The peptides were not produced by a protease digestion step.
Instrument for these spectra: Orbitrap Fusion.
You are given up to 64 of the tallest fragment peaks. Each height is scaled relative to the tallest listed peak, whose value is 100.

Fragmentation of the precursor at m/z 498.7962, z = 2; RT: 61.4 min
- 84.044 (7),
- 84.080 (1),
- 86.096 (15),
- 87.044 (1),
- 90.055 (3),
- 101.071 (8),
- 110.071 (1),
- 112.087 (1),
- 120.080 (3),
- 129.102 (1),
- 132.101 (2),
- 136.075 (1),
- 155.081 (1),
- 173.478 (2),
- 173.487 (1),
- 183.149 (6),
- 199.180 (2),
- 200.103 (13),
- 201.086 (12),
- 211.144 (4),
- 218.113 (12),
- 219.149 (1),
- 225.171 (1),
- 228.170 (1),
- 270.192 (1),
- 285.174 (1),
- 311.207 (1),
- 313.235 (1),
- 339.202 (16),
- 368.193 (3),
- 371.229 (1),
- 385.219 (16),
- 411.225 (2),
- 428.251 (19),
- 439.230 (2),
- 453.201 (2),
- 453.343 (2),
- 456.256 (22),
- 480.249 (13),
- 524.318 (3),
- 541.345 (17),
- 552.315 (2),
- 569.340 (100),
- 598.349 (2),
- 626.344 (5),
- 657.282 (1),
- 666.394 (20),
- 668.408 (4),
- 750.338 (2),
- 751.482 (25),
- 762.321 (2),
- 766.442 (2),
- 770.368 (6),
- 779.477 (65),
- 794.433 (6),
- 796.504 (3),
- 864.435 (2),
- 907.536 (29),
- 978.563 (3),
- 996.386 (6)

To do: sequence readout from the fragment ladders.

At charge 2+, a precursor m/z of 498.7962 gives a neutral mass of 995.578 Da.

Starting from water plus a proton (19.018), the y series reads from the C-terminus:
y1 90.055: +71.037 = A
y2 218.113: +128.058 = Q
y4 428.251: +210.138 = maybe L/I + P; order not shown
From the final y ion to the whole peptide (MH+): 568.33 = residues left unassigned

We read the b series from the N-terminus, starting from a proton (1.007):
b2 270.192: +269.185 = maybe L/I + R; order not shown
b3 385.219: +115.027 = D
b4 456.256: +71.037 = A
b5 569.340: +113.084 = L/I
b6 666.394: +97.054 = P
b7 779.477: +113.083 = L/I
b8 907.536: +128.059 = Q
Gap between the last b ion and the whole peptide (MH+, less water): 71.04 = A

The steps fix [gap 269.185]DALPLQA, where a mass stands for residues that they leave open. L is written for L/I.

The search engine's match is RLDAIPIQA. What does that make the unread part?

269.185: RL, 269.185 by calculation
Its calculated mass is 995.576 Da, and the precursor gives 995.578.

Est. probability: 99%
Peak identities: 84.044: imm Q-NH3, 86.096: imm L/I, 90.055: y1, 101.071: imm Q, 112.087: imm R-NH3, 183.149: IP-CO internal, 200.103: y2-H2O, 201.086: y2-NH3, 211.144: IP internal, 218.113: y2, 270.192: b2, 285.174: b5²⁺, 339.202: PIQ internal, 368.193: b3-NH3, 385.219: b3, 411.225: y4-NH3, 428.251: y4, 439.230: b4-NH3, 456.256: b4, 541.345: a5, 552.315: b5-NH3, 569.340: b5, 666.394: b6, 751.482: a7, 779.477: b7, 907.536: b8